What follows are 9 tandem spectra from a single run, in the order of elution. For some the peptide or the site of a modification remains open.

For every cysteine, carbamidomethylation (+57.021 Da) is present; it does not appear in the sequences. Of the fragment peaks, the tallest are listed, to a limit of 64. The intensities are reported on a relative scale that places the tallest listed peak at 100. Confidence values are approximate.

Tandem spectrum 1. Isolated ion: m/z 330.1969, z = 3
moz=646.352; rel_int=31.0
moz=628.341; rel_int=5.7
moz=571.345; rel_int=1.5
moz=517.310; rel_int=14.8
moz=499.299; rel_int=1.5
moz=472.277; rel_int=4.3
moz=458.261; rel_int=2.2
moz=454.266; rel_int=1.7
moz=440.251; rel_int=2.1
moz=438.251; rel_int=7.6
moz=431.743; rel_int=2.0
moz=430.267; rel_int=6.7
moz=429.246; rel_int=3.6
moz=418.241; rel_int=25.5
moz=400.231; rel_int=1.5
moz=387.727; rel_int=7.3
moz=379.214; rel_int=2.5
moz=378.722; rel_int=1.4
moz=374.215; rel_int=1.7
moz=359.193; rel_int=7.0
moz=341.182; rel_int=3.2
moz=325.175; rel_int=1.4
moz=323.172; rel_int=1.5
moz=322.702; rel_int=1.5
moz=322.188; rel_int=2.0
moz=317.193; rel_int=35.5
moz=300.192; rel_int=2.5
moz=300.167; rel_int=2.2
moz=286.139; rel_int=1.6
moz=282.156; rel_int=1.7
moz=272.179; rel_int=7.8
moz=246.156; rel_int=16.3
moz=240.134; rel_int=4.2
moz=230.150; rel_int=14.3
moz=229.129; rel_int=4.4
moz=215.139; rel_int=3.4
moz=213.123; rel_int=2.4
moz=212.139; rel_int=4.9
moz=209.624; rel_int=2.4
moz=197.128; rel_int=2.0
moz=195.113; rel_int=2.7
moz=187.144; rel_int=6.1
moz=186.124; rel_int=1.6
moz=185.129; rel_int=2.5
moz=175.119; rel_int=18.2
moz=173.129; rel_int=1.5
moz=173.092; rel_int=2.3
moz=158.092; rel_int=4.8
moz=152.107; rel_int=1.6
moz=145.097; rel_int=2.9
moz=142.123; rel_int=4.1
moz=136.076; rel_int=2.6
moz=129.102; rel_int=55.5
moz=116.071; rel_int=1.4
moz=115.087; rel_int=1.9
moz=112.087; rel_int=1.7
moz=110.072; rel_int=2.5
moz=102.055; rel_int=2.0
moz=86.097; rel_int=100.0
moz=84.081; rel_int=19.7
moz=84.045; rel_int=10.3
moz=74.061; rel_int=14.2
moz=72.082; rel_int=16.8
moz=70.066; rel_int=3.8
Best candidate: LTKEVTAAR [confident]
Mass error: -2.4 ppm
Protein's organism: Homo sapiens
Fragment assignments: y1 (175.119) | y2 (246.156) | y3 (317.193) | y4 (418.241) | y4 2+ (209.624) | y5 (517.310) | y6 (646.352) | y7 2+ (387.727) | y8 2+ (438.251) | b2 (215.139) | b4 (472.277) | b5 (571.345) | y1-NH3 (158.092) | y2-NH3 (229.129) | y3-NH3 (300.167) | y4-H2O (400.231) | y5-H2O (499.299) | y6-H2O (628.341) | y7-H2O 2+ (378.722) | y7-NH3 2+ (379.214) | y8-H2O 2+ (429.246) | b2-H2O (197.128) | b4-H2O (454.266) | a2 (187.144) | int TA-CO (145.097) | int TA (173.092) | int TK-H2O (212.139) | int TK (230.150) | int TKE-H2O (341.182) | int TKE (359.193) | int TKEV (458.261) | imm V (72.082) | imm T (74.061) | imm E-H2O (84.045) | imm K-NH3 (84.081) | imm L/I (86.097) | imm E (102.055) | imm R-NH3 (112.087)

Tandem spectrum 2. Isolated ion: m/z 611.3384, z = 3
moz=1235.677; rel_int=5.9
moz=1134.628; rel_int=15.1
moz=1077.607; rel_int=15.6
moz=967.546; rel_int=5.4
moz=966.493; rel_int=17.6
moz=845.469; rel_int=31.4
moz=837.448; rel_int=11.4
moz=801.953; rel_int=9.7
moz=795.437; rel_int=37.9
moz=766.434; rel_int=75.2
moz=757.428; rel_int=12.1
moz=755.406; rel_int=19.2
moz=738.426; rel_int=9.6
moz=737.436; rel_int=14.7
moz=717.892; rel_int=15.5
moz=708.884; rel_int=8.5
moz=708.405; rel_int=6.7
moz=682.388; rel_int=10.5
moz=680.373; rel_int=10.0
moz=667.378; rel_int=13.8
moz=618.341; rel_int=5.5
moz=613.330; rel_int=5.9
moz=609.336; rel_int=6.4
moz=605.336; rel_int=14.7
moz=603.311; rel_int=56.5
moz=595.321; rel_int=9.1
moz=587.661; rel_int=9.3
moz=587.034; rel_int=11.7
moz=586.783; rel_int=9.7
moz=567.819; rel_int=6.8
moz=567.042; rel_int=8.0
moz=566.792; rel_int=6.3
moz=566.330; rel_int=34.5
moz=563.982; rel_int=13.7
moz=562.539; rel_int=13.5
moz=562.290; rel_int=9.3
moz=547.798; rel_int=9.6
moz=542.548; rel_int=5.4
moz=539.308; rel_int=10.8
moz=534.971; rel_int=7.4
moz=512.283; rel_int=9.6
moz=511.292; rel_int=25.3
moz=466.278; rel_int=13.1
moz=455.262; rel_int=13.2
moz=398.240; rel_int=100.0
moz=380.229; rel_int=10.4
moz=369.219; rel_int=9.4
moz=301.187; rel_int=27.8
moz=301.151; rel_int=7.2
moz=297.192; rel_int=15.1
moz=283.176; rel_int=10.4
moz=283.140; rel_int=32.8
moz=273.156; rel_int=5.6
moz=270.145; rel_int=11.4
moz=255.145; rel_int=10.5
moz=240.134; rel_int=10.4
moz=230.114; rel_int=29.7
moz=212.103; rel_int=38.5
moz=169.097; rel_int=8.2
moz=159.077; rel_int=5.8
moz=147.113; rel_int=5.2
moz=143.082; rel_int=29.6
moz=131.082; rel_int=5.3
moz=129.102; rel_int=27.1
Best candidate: AASAPAKGTPGKGATPAPPGK [leaning]; AASAPAKTGPGKGATPAPPGK [doubtful]
Fragment assignments, assuming the first: y1 (147.113) | y3 (301.187) | y4 (398.240) | y6 (566.330) | y7 (667.378) | y9 (795.437) | y12 (1077.607) | y12 2+ (539.308) | y14 (1235.677) | y14 2+ (618.341) | y15 2+ (682.388) | y17 2+ (766.434) | y18 2+ (801.953) | y18 3+ (534.971) | y19 2+ (845.469) | y19 3+ (563.982) | y20 3+ (587.661) | b2 (143.082) | b3 (230.114) | b4 (301.151) | b9 (755.406) | b13 2+ (547.798) | b17 2+ (717.892) | y1-H2O (129.102) | y3-H2O (283.176) | y4-H2O (380.229) | y14-H2O 2+ (609.336) | y17-H2O 2+ (757.428) | b3-H2O (212.103) | b4-H2O (283.140) | b17-H2O 2+ (708.884) | a4 (273.156) | precursor-H2O 3+ (605.336) | int AS-CO (131.082) | int AS (159.077) | int AP (169.097) | int APA (240.134) | int ATP (270.145) | int PAK (297.192) | int PAKGT (455.262) | int PGKGAT (512.283)

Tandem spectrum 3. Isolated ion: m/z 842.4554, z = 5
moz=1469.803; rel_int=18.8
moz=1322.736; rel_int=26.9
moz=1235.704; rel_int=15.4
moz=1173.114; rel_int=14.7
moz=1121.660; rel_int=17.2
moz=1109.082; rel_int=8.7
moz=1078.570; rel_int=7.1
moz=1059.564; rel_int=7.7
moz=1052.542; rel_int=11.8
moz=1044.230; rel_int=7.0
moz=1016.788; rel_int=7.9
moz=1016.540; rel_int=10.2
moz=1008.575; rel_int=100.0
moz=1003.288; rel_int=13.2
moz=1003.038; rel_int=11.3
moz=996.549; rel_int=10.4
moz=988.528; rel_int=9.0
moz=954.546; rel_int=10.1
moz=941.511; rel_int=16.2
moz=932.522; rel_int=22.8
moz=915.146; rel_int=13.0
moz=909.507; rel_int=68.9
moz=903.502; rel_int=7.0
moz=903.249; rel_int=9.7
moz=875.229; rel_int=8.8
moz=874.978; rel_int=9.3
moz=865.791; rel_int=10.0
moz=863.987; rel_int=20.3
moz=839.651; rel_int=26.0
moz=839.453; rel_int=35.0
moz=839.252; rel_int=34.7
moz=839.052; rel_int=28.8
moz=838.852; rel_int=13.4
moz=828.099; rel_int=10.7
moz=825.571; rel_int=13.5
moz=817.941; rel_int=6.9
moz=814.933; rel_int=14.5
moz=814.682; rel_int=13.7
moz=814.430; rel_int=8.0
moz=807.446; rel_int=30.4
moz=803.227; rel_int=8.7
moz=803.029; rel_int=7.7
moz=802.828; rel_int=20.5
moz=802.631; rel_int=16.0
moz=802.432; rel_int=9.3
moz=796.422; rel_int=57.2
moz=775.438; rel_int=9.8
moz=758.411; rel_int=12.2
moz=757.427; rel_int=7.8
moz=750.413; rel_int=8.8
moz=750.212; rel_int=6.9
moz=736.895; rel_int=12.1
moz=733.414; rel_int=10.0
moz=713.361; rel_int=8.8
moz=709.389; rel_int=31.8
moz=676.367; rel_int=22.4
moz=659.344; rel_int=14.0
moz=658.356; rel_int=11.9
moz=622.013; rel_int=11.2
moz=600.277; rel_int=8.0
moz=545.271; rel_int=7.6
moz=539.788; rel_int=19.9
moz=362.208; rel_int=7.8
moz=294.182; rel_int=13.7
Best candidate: SIFDHIKLPQASKSTSESFIQHIVSLVHHVKEQYFK [fairly confident]
Mass error: +4.5 ppm
Protein's organism: Homo sapiens
Fragment assignments: y2 (294.182) | y7 (941.511) | y8 (1078.570) | y8 2+ (539.788) | y13 2+ (807.446) | y14 2+ (863.987) | y15 2+ (932.522) | y15 3+ (622.013) | y16 2+ (996.549) | y23 3+ (915.146) | y34 5+ (802.432) | b5 (600.277) | b6 (713.361) | b8 (954.546) | b13 2+ (733.414) | b19 2+ (1052.542) | b20 2+ (1109.082) | b21 2+ (1173.114) | b22 3+ (828.099) | b23 3+ (865.791) | b28 3+ (1044.230) | precursor-H2O 5+ (838.852) | precursor-NH3 5+ (839.052) | y34 5+ isotope (802.631) | y34 5+ 2nd isotope (802.828) | y34 5+ 3rd isotope (803.029) | precursor-NH3 5+ isotope (839.252) | precursor-NH3 5+ 2nd isotope (839.453) | precursor-NH3 5+ 3rd isotope (839.651)

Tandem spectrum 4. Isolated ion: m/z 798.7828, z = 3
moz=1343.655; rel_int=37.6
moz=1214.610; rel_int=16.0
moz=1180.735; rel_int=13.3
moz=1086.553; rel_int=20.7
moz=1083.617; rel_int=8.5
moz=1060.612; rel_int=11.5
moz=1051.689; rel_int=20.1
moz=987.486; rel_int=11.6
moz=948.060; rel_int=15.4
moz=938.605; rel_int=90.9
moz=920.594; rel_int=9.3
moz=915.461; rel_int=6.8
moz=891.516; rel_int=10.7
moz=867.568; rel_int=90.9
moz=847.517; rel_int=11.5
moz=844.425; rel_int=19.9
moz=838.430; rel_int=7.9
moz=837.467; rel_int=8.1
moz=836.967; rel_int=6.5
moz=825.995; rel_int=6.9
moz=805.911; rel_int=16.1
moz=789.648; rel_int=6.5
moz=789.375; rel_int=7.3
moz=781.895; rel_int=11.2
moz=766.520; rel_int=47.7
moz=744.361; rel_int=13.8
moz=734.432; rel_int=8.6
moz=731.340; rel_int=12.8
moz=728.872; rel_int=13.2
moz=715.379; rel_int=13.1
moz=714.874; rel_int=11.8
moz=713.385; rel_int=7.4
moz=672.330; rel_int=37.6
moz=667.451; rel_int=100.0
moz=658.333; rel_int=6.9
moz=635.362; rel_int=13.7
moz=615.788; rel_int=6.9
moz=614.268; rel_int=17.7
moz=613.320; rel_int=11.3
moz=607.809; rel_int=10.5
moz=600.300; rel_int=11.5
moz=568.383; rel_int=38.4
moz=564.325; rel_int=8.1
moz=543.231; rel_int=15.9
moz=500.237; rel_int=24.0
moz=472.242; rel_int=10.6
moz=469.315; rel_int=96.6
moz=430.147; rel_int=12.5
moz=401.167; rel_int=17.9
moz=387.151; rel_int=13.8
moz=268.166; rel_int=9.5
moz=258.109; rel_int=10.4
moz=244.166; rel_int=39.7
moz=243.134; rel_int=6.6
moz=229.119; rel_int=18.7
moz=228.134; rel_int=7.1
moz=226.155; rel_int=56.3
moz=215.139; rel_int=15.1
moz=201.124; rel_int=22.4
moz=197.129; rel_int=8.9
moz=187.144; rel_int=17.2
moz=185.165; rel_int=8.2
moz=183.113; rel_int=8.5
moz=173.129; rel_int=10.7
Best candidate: LDGDVLMKDVQEIATVVVPKPK [confident]
Mass error: +1.1 ppm
Protein's organism: Homo sapiens
Fragment assignments: y2 (244.166) | y4 (469.315) | y5 (568.383) | y6 (667.451) | y7 (766.520) | y8 (867.568) | y9 (938.605) | y10 (1051.689) | y11 (1180.735) | y15 2+ (825.995) | y16 2+ (891.516) | y17 2+ (948.060) | y20 2+ (1083.617) | b2 (229.119) | b4 (401.167) | b5 (500.237) | b6 (613.320) | b7 (744.361) | b9 (987.486) | b10 (1086.553) | b11 (1214.610) | b11 2+ (607.809) | b12 (1343.655) | b12 2+ (672.330) | b13 2+ (728.872) | y2-H2O (226.155) | y9-H2O (920.594) | b15-H2O 2+ (805.911) | a2 (201.124) | a5 (472.242) | int VP (197.129) | int EI-CO (215.139) | int VQ (228.134) | int EI (243.134) | int QE (258.109) | int DGDV (387.151)

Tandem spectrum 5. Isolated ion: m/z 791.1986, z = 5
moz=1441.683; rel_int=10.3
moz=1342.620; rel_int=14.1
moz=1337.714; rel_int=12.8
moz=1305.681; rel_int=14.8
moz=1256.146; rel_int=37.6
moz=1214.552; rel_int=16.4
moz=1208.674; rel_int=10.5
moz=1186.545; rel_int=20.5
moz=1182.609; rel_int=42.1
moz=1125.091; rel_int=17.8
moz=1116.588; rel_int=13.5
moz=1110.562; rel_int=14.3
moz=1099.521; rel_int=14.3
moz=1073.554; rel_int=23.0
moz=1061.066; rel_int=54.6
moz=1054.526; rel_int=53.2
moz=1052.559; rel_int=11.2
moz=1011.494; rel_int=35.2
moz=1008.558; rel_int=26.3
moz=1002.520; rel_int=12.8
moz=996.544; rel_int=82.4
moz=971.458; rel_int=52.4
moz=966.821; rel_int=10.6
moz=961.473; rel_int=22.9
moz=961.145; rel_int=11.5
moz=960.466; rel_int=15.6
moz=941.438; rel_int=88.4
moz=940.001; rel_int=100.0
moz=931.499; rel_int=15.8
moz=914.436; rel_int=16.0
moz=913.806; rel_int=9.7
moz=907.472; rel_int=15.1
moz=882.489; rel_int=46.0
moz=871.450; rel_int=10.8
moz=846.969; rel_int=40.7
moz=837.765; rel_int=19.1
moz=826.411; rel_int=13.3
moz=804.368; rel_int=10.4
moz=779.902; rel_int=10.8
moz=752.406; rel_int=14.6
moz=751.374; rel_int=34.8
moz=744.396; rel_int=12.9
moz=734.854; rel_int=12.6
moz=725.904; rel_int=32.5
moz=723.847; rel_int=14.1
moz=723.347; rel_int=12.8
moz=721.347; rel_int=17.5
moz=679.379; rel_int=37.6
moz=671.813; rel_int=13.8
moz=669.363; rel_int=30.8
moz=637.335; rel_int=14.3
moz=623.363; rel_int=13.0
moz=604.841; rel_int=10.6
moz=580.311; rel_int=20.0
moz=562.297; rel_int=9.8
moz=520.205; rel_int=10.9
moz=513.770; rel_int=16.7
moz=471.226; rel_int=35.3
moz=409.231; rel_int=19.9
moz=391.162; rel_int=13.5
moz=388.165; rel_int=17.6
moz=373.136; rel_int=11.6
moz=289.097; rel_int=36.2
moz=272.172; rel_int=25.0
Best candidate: IHESIVM[Oxidation]DLCQVFDQELDALEIETVQKETIHPR [confident]
Mass error: +4.4 ppm
Protein's organism: Homo sapiens
Fragment assignments: y2 (272.172) | y3 (409.231) | y5 (623.363) | y6 (752.406) | y8 (1008.558) | y10 (1208.674) | y10 2+ (604.841) | y11 (1337.714) | y11 2+ (669.363) | y12 2+ (725.904) | y14 2+ (846.969) | y15 2+ (882.489) | y16 2+ (940.001) | y17 2+ (996.544) | y18 2+ (1061.066) | y19 2+ (1125.091) | y20 2+ (1182.609) | y21 2+ (1256.146) | y21 3+ (837.765) | y22 2+ (1305.681) | y24 3+ (966.821) | b5 (580.311) | b6 (679.379) | b7 (826.411) | b8 (941.438) | b8 2+ (471.226) | b9 (1054.526) | b10 (1214.552) | b11 (1342.620) | b11 2+ (671.813) | b12 (1441.683) | b12 2+ (721.347) | y18-NH3 2+ (1052.559) | y19-NH3 2+ (1116.588) | b5-H2O (562.297) | int CQ (289.097) | int DQE (373.136) | int CQV (388.165) | int FDQ (391.162) | int FDQE (520.205)
Probable second peptide in the scan: FLVLDEADGLLSQGYSDFINR, charge 3, m/z 791.40; its peaks: y6 (751.374) | y7 (914.436) | b9 (960.466) | y8 (971.458) | b10 (1073.554) | y9 (1099.521) | y10 (1186.545)

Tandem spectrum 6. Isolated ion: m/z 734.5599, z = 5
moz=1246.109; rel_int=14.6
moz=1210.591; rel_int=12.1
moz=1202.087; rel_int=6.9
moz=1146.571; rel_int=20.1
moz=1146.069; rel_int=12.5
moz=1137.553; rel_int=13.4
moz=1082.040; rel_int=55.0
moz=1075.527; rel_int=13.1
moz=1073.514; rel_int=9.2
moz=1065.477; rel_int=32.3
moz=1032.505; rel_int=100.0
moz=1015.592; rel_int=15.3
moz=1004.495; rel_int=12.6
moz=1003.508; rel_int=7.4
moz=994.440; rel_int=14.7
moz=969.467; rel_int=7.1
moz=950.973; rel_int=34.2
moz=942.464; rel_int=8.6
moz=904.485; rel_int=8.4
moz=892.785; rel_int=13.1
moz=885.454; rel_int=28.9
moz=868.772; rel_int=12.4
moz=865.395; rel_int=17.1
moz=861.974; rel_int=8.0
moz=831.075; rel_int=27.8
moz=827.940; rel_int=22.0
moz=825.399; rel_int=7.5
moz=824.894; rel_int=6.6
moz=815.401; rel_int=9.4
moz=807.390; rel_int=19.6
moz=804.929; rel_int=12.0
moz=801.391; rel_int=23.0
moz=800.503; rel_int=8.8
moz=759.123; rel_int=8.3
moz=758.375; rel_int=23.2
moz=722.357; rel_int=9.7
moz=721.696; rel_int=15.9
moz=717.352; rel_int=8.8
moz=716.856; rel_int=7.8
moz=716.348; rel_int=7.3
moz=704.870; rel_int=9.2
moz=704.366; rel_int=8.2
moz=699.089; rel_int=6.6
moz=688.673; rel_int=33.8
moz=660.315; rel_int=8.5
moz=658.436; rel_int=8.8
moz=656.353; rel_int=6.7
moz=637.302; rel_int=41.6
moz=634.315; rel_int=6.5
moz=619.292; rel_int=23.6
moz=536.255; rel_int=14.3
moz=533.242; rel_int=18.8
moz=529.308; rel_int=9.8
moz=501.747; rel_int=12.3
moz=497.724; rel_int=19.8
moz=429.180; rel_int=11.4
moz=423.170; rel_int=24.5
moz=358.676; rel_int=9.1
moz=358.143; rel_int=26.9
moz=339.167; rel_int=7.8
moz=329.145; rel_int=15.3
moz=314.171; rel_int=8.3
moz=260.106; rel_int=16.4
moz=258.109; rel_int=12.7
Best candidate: CVYITPMEALAEQVYMDWYEKFQDRLNKK [confident]
Mass error: +3.2 ppm
Protein's organism: Homo sapiens
Fragment assignments: y5 (658.436) | y12 2+ (827.940) | y13 2+ (885.454) | y14 2+ (950.973) | y14 3+ (634.315) | y15 2+ (1032.505) | y15 3+ (688.673) | y16 2+ (1082.040) | y16 3+ (721.696) | y17 2+ (1146.069) | y18 2+ (1210.591) | y18 3+ (807.390) | y19 2+ (1246.109) | y19 3+ (831.075) | y20 3+ (868.772) | b2 (260.106) | b3 (423.170) | b4 (536.255) | b5 (637.302) | b7 (865.395) | b8 (994.440) | b9 (1065.477) | y14-NH3 2+ (942.464) | y17-NH3 2+ (1137.553) | y18-NH3 2+ (1202.087) | b5-H2O (619.292) | b6-H2O (716.348) | int EQ (258.109) | int EAL (314.171) | int AEQ (329.145) | int PME (358.143) | int PMEA (429.180) | y17 2+ isotope (1146.571)

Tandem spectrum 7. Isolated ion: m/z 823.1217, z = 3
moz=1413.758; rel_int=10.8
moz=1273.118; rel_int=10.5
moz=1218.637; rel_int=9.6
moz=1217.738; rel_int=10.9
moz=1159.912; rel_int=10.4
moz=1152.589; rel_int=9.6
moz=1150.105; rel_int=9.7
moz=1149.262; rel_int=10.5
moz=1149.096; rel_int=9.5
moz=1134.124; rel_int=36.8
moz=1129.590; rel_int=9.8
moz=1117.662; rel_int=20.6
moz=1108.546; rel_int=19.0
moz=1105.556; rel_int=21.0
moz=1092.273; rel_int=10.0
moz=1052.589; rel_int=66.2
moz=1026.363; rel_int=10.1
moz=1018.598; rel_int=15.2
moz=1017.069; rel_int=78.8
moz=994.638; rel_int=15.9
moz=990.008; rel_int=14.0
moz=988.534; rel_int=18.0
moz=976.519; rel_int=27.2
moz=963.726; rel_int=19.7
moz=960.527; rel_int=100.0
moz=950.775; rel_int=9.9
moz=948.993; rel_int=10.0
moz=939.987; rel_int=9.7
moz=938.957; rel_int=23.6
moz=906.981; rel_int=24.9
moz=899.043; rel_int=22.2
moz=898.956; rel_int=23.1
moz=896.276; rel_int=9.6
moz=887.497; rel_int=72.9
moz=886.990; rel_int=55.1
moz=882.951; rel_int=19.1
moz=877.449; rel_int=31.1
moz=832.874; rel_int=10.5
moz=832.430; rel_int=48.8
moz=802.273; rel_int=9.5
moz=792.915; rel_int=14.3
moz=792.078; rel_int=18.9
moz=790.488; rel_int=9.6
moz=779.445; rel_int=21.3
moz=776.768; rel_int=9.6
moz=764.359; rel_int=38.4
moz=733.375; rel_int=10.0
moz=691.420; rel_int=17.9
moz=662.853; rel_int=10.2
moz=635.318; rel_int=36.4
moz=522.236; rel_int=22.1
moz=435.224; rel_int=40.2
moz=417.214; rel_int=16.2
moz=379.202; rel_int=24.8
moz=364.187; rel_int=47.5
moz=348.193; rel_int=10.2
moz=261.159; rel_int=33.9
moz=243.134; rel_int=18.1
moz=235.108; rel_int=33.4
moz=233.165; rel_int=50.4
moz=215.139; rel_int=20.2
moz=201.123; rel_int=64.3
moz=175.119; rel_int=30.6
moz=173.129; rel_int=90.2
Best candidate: SLYALFSQFGHVVDIVALKTMK [confident]
Mass error: +3.6 ppm
Protein's organism: Homo sapiens
Fragment assignments: y3 (379.202) | y6 (691.420) | y7 (790.488) | y9 (1018.598) | y10 (1117.662) | y14 2+ (779.445) | y16 2+ (886.990) | y17 2+ (960.527) | y18 2+ (1017.069) | y19 2+ (1052.589) | y20 2+ (1134.124) | b2 (201.123) | b3 (364.187) | b4 (435.224) | b4-H2O (417.214) | a2 (173.129) | int LF-CO (233.165) | int YA (235.108) | int LF (261.159) | int LYA (348.193) | y16 2+ isotope (887.497)

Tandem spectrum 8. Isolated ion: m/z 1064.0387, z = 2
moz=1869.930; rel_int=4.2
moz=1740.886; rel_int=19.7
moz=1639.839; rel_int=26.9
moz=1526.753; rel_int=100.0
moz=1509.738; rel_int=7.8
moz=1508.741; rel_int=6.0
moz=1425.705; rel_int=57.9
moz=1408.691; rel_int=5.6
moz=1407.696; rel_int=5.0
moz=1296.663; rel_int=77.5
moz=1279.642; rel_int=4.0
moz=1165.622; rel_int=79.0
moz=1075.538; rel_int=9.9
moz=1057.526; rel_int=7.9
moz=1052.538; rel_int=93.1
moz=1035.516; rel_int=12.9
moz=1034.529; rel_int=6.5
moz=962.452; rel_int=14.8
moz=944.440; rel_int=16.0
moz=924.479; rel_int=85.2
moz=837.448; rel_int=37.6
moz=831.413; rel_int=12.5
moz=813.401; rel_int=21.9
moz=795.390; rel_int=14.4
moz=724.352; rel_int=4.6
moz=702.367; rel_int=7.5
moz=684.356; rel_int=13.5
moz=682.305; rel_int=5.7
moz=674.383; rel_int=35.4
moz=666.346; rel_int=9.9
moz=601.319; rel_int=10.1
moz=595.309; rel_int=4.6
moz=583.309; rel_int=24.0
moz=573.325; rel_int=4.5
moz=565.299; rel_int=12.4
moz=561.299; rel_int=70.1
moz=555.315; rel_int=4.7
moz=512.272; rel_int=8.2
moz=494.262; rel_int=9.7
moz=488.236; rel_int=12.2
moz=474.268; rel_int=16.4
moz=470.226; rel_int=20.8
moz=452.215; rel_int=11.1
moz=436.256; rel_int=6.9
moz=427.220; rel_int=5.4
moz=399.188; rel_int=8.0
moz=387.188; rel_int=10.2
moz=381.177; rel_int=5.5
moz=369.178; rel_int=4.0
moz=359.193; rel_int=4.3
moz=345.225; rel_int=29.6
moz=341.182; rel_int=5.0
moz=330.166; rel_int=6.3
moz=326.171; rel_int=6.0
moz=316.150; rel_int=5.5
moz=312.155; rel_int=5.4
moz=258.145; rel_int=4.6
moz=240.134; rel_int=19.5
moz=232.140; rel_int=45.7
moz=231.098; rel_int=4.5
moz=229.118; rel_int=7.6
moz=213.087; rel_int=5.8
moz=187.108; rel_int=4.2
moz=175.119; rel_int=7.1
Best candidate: ASVETLTEMLQSYISEIGR [confident]
Mass error: +3.0 ppm
Protein's organism: Homo sapiens
Fragment assignments: y1 (175.119) | y2 (232.140) | y3 (345.225) | y4 (474.268) | y5 (561.299) | y6 (674.383) | y7 (837.448) | y8 (924.479) | y9 (1052.538) | y10 (1165.622) | y10 2+ (583.309) | y11 (1296.663) | y12 (1425.705) | y13 (1526.753) | y14 (1639.839) | y15 (1740.886) | y16 (1869.930) | b3 (258.145) | b4 (387.188) | b5 (488.236) | b6 (601.319) | b7 (702.367) | b8 (831.413) | b9 (962.452) | b10 (1075.538) | y9-H2O (1034.529) | y9-NH3 (1035.516) | y11-NH3 (1279.642) | y12-H2O (1407.696) | y12-NH3 (1408.691) | y13-H2O (1508.741) | y13-NH3 (1509.738) | b3-H2O (240.134) | b4-H2O (369.178) | b5-H2O (470.226) | b7-H2O (684.356) | b8-H2O (813.401) | b9-H2O (944.440) | b10-H2O (1057.526) | a4 (359.193) | a6 (573.325) | int SV (187.108) | int ET-H2O (213.087) | int VE (229.118) | int ET (231.098) | int VET-H2O (312.155) | int SVE (316.150) | int VET (330.166)

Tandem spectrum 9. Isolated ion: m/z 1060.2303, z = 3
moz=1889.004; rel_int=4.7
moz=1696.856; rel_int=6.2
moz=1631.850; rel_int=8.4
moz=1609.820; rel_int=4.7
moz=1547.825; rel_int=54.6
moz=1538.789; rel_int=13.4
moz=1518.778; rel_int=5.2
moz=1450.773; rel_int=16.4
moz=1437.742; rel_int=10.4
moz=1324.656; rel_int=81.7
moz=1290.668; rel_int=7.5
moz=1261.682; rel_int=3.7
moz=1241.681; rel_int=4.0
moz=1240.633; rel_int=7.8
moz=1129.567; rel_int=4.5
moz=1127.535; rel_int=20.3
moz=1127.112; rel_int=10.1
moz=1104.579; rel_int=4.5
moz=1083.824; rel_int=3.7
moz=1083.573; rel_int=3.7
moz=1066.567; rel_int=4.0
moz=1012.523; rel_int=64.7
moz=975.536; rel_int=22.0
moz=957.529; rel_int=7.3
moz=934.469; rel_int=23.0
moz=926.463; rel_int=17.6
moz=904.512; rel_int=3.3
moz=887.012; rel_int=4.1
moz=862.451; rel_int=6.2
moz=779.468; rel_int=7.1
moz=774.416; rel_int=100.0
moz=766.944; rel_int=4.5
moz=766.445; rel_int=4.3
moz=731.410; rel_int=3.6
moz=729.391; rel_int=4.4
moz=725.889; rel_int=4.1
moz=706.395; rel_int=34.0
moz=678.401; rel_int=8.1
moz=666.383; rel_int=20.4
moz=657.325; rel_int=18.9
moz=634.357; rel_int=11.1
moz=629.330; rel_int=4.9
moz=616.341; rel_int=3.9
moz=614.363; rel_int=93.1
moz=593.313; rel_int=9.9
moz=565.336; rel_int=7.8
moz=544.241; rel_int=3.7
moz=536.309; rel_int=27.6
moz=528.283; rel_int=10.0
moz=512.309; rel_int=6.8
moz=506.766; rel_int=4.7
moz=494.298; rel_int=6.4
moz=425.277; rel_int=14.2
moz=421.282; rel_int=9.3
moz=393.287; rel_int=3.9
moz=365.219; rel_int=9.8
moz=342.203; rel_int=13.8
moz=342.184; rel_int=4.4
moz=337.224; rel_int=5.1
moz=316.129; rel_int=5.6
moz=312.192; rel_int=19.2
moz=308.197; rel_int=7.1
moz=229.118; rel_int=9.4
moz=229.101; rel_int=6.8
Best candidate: DLLWEPATPGPLPMLPPLIDPWDPGLTAR [confident]
Mass error: +3.7 ppm
Protein's organism: Homo sapiens
Fragment assignments: y6 (614.363) | y7 (729.391) | y9 (1012.523) | y9 2+ (506.766) | y11 (1240.633) | y13 (1450.773) | y13 2+ (725.889) | y14 (1547.825) | y14 2+ (774.416) | y17 (1889.004) | y21 2+ (1127.112) | y24 2+ (1261.682) | b2 (229.118) | b3 (342.203) | b4 (528.283) | b5 (657.325) | b8 (926.463) | b12 (1290.668) | b14 (1518.778) | b15 (1631.850) | a5 (629.330) | int PM (229.101) | int PLP (308.197) | int WE (316.129) | int LPM (342.184) | int PGPL (365.219) | int LPPL (421.282) | int PPLID (536.309) | int PGPLPM (593.313)

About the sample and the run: Sample from Homo sapiens. Experimental condition: strain: HEK293T; material: cells; treatment: MAGED2 R446C bait; genotype: MAGED2 R446C. The protein sample was treated with trypsin for digestion. Spectra were acquired by HCD fragmentation.